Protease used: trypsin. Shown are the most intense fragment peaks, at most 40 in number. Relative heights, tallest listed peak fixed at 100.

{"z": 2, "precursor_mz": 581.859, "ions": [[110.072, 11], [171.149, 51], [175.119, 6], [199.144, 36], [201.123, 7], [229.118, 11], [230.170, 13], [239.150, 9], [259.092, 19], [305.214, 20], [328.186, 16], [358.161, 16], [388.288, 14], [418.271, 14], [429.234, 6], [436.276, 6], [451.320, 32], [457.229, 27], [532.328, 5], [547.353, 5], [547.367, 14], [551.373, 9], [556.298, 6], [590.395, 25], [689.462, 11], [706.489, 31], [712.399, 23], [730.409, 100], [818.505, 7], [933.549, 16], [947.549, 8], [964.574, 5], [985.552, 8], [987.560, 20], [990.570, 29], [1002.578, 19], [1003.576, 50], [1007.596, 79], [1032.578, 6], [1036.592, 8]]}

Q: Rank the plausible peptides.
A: VVEEVRK[TMTpro]
ID confidence: 0.99
Runners-up: -

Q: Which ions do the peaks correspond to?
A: {"171.15": "a2", "199.14": "b2", "305.21": "intact tag", "328.19": "b3", "358.16": "internal VEE", "418.27": "y4++", "429.23": "a4", "451.32": "y1", "457.23": "b4", "532.33": "y6++", "556.30": "b5", "590.40": "y2-NH3", "689.46": "y3-NH3", "706.49": "y3", "712.40": "b6", "818.51": "y4-NH3", "947.55": "y5-NH3", "964.57": "y5"}

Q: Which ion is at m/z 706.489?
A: mz=706.489; ion=y3; description=the last 3 residues (VRK), charge 1+

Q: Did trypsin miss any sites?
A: Number missed: 1, directly after R6.

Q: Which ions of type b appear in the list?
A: b2, b3, b4, b5 and b6.

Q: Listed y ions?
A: y1, y3, y4, y5 and y6.